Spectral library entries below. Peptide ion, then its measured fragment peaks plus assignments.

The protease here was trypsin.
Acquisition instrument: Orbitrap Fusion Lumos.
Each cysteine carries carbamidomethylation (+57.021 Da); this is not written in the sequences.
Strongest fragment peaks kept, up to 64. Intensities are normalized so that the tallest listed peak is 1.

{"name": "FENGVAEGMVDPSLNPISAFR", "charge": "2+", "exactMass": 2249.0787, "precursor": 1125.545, "m_z": [120.080, 129.101, 141.102, 172.071, 173.458, 174.129, 175.118, 225.910, 243.144, 244.092, 249.124, 271.139, 277.117, 279.432, 283.103, 301.113, 303.170, 304.161, 322.186, 329.110, 331.164, 337.149, 355.162, 382.168, 383.155, 391.161, 393.230, 403.160, 412.218, 421.199, 448.181, 454.193, 471.225, 480.256, 484.219, 502.228, 519.252, 530.231, 573.266, 601.260, 673.364, 690.393, 787.416, 804.432, 846.517, 918.531, 1071.612, 1084.586, 1101.603, 1103.595, 1108.516, 1216.624, 1315.686, 1330.745, 1446.688, 1447.755, 1503.774, 1504.757, 1632.828, 1703.828, 1704.848, 1705.764], "y": [0.092, 0.012, 0.012, 0.035, 0.010, 0.012, 0.033, 0.011, 0.014, 0.011, 0.019, 0.045, 0.054, 0.012, 0.012, 0.017, 0.019, 0.015, 0.027, 0.018, 0.020, 0.036, 0.034, 0.019, 0.017, 0.023, 0.020, 0.017, 0.015, 0.013, 0.042, 0.017, 0.016, 0.041, 0.017, 0.043, 0.034, 0.014, 0.015, 0.016, 0.028, 0.164, 0.022, 0.047, 0.013, 0.015, 0.016, 0.070, 1.000, 0.059, 0.015, 0.107, 0.061, 0.015, 0.018, 0.023, 0.060, 0.041, 0.020, 0.029, 0.046, 0.017], "ion": ["imm. F", "", "", "int(NG)", "", "", "y(1)", "", "", "int(EN)", "a(2)", "int(NGV)", "b(2)", "", "int(ENG-H2O)", "int(ENG)", "", "", "y(2)", "", "", "", "", "", "", "b(3)", "", "int(GMVD)", "int(PSLN)", "", "b(4)", "", "", "y(4)", "", "", "", "", "", "b(6)-NH3", "y(6)-NH3", "y(6)", "y(7)-NH3", "y(7)", "", "", "", "y(10)-NH3", "y(10)", "", "", "y(11)", "y(12)", "", "", "", "y(14)", "", "", "y(16)", "", ""]}
ID confidence: very strong, 99%

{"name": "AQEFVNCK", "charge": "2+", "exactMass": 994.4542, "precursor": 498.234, "m_z": [101.071, 110.071, 120.081, 129.102, 130.086, 136.075, 147.113, 155.081, 166.049, 167.092, 175.118, 183.076, 195.112, 200.103, 209.103, 219.149, 234.143, 239.113, 240.097, 247.144, 257.138, 275.079, 275.171, 284.628, 285.133, 306.118, 307.144, 324.129, 329.145, 331.196, 333.155, 345.140, 361.186, 379.195, 386.205, 397.207, 404.159, 410.237, 421.185, 428.250, 443.205, 453.711, 454.207, 471.197, 473.200, 481.218, 520.251, 525.302, 531.288, 543.321, 568.252, 663.289, 665.298, 667.324, 672.369, 731.339, 747.361, 748.362, 778.352, 796.365, 809.429, 847.431, 907.392, 995.497], "y": [0.055, 0.574, 1.000, 0.215, 0.131, 0.067, 0.292, 0.056, 0.108, 0.057, 0.077, 0.257, 0.068, 0.283, 0.051, 0.700, 0.111, 0.061, 0.086, 0.102, 0.149, 0.062, 0.094, 0.075, 0.143, 0.186, 0.246, 0.737, 0.075, 0.193, 0.080, 0.080, 0.073, 0.100, 0.126, 0.089, 0.117, 0.065, 0.306, 0.459, 0.107, 0.120, 0.067, 0.230, 0.064, 0.100, 0.203, 0.917, 0.079, 0.124, 0.262, 0.097, 0.068, 0.338, 0.252, 0.066, 0.249, 0.695, 0.146, 0.511, 0.197, 0.085, 0.140, 0.443], "ion": ["imm. Q", "", "imm. F", "y(1)-H2O", "y(1)-NH3", "", "y(1)", "", "", "", "", "b(2)-NH3", "", "b(2)", "", "", "", "", "", "", "", "", "", "", "", "", "y(2)", "", "b(3)", "", "", "", "int(FVN)", "", "", "", "y(3)-NH3", "", "y(3)", "", "", "y(7)-H2O++", "", "", "", "", "y(4)", "", "", "", "", "", "", "y(5)", "", "", "", "", "y(6)-H2O", "y(6)", "", "", "y(7)-NH3", ""]}
ID confidence: very strong, 99%

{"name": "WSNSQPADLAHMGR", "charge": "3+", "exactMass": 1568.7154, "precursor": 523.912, "m_z": [101.070, 110.071, 115.086, 120.080, 129.102, 130.065, 132.080, 136.075, 141.101, 147.113, 159.091, 170.059, 175.119, 178.213, 185.165, 199.179, 200.138, 202.082, 216.098, 226.118, 228.112, 229.096, 232.139, 235.143, 250.622, 257.092, 274.118, 284.123, 286.141, 289.114, 306.141, 344.156, 345.224, 350.132, 363.180, 371.133, 384.720, 416.259, 458.166, 493.250, 494.707, 500.238, 506.235, 507.218, 529.345, 571.276, 575.312, 605.320, 658.394, 673.364, 684.361, 732.409, 758.402, 769.417, 786.443, 799.383, 822.400, 870.423, 928.517, 950.465, 967.476, 1016.410, 1077.515, 1129.498], "y": [0.064, 0.106, 0.034, 0.026, 0.114, 0.095, 0.056, 0.103, 0.031, 0.028, 0.274, 0.067, 0.184, 0.049, 0.026, 0.077, 0.047, 0.059, 0.032, 0.033, 0.034, 0.030, 0.042, 0.143, 0.031, 0.080, 0.038, 0.065, 0.043, 0.034, 0.031, 0.037, 0.032, 0.032, 0.064, 0.030, 0.052, 0.030, 0.037, 0.026, 0.030, 0.138, 0.031, 0.144, 0.052, 0.145, 0.028, 0.029, 0.091, 0.096, 0.127, 0.026, 0.041, 0.054, 0.232, 0.120, 0.034, 0.090, 0.150, 0.028, 1.000, 0.122, 0.163, 0.091], "ion": ["imm. Q", "imm. H", "", "", "", "", "", "", "", "", "imm. W", "", "y(1)", "", "", "", "", "int(SN)", "int(SQ)", "int(QP)", "", "", "y(2)", "", "y(4)++", "", "b(2)", "int(PAD)", "y(5)++", "int(SNS)", "", "", "", "", "y(3)", "b(3)-NH3", "", "", "b(4)-NH3", "", "", "y(4)", "", "", "", "y(5)", "", "", "", "", "y(6)", "", "", "", "", "y(7)", "", "y(8)", "", "", "y(9)", "", "y(10)-H2O", ""]}
ID confidence: very strong, 99%

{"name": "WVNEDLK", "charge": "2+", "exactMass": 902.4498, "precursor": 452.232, "m_z": [110.071, 127.086, 129.102, 130.065, 130.086, 132.081, 144.080, 147.113, 159.091, 160.075, 170.060, 175.119, 183.112, 186.127, 187.086, 187.144, 196.112, 201.123, 213.139, 214.119, 215.139, 227.066, 229.117, 241.133, 242.185, 244.092, 258.159, 260.196, 269.128, 279.643, 286.154, 288.647, 296.139, 338.183, 341.108, 342.089, 343.161, 359.118, 366.144, 375.224, 383.171, 395.204, 435.205, 439.228, 441.161, 443.720, 444.214, 458.186, 472.203, 484.216, 486.255, 504.266, 543.276, 576.288, 601.281, 609.337, 610.215, 618.309, 627.241, 675.355, 688.360, 699.357, 717.376, 755.353], "y": [0.204, 0.033, 0.340, 0.197, 0.155, 0.323, 0.037, 0.417, 1.000, 0.066, 0.989, 0.055, 0.035, 0.184, 0.185, 0.136, 0.042, 0.108, 0.178, 0.094, 0.033, 0.031, 0.041, 0.597, 0.095, 0.284, 0.792, 0.828, 0.204, 0.042, 0.106, 0.096, 0.070, 0.042, 0.041, 0.085, 0.045, 0.422, 0.104, 0.211, 0.053, 0.033, 0.046, 0.070, 0.046, 0.069, 0.043, 0.177, 0.082, 0.034, 0.106, 0.176, 0.045, 0.098, 0.182, 0.040, 0.032, 0.883, 0.057, 0.060, 0.180, 0.059, 0.887, 0.031], "ion": ["", "", "y(1)-H2O", "", "y(1)-NH3", "", "", "y(1)", "imm. W", "", "", "", "", "", "", "", "", "int(DL-CO)", "", "int(VN)", "", "", "int(DL)", "", "y(2)-H2O", "int(NE)", "a(2)", "y(2)", "", "", "b(2)", "", "", "", "int(NED-H2O)", "", "int(VNE)", "int(NED)", "", "y(3)", "b(3)-NH3", "", "", "", "", "prec-NH3++", "", "int(VNED)", "int(NEDL)", "", "y(4)-H2O", "y(4)", "", "", "y(5)-NH3", "", "", "y(5)", "b(5)-NH3", "", "", "", "y(6)", ""]}
ID confidence: very strong, 99%

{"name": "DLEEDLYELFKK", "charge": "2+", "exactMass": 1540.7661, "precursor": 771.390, "m_z": [101.797, 102.054, 129.102, 130.298, 136.076, 141.102, 147.112, 183.113, 201.103, 201.123, 229.118, 241.082, 243.132, 259.094, 275.208, 276.171, 293.113, 312.760, 317.916, 356.108, 358.159, 371.168, 374.116, 406.200, 422.276, 469.199, 487.209, 508.723, 535.361, 590.945, 621.959, 632.260, 650.268, 664.400, 827.458, 940.542, 1055.577, 1184.614, 1277.650, 1313.676, 1314.654], "y": [0.018, 0.054, 0.153, 0.026, 0.043, 0.039, 0.047, 0.031, 0.065, 1.000, 0.348, 0.045, 0.043, 0.050, 0.083, 0.095, 0.064, 0.040, 0.032, 0.081, 0.150, 0.033, 0.061, 0.054, 0.092, 0.062, 0.042, 0.037, 0.114, 0.047, 0.033, 0.055, 0.056, 0.091, 0.225, 0.191, 0.257, 0.223, 0.045, 0.146, 0.076], "ion": ["", "imm. E", "y(1)-H2O", "", "imm. Y", "", "y(1)", "", "", "a(2)", "b(2)", "int(EE-H2O)", "int(LE)", "int(EE)", "y(2)", "int(FK)", "int(YE)", "", "", "int(EED-H2O)", "b(3)", "", "int(EED)", "", "y(3)", "b(4)-H2O", "b(4)", "", "y(4)", "", "", "", "", "y(5)", "y(6)", "y(7)", "y(8)", "y(9)", "", "y(10)", ""]}
ID confidence: very strong, 99%